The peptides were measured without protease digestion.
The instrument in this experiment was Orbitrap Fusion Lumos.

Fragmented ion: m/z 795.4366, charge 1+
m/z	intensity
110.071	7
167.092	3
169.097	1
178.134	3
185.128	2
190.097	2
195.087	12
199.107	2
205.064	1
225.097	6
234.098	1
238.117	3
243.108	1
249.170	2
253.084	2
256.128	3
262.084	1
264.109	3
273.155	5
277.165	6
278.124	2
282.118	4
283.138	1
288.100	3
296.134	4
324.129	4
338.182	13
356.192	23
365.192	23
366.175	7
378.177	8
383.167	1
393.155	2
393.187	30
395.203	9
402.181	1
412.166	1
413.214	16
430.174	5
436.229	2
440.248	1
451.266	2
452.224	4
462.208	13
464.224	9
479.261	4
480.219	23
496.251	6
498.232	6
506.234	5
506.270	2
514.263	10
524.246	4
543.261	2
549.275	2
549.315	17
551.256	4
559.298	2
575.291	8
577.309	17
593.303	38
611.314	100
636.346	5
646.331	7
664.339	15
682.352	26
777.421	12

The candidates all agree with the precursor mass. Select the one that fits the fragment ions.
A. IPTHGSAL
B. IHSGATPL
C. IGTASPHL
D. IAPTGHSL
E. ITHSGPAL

D fits best. Match counts for b and y ions: 4 for A, 4 for B, 2 for C, 9 for D and 4 for E.

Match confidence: very high
Peak assignments: [(110.071, "immonium H"), (167.092, "internal-GH-CO"), (169.097, "internal-AP"), (185.128, "b2"), (195.087, "internal-GH"), (199.107, "internal-PT"), (225.097, "internal-HS"), (238.117, "internal-PTG-H2O"), (256.128, "internal-PTG"), (264.109, "internal-GHS-H2O"), (278.124, "internal-TGH-H2O"), (282.118, "internal-GHS"), (296.134, "internal-TGH"), (338.182, "y3-H2O"), (356.192, "y3"), (383.167, "internal-TGHS"), (393.187, "internal-PTGH"), (395.203, "y4-H2O"), (413.214, "y4"), (440.248, "b5"), (480.219, "internal-PTGHS"), (496.251, "y5-H2O"), (514.263, "y5"), (549.315, "a6"), (559.298, "b6-H2O"), (577.309, "b6"), (593.303, "y6-H2O"), (611.314, "y6"), (636.346, "a7"), (646.331, "b7-H2O"), (664.339, "b7"), (682.352, "y7"), (777.421, "precursor-H2O")]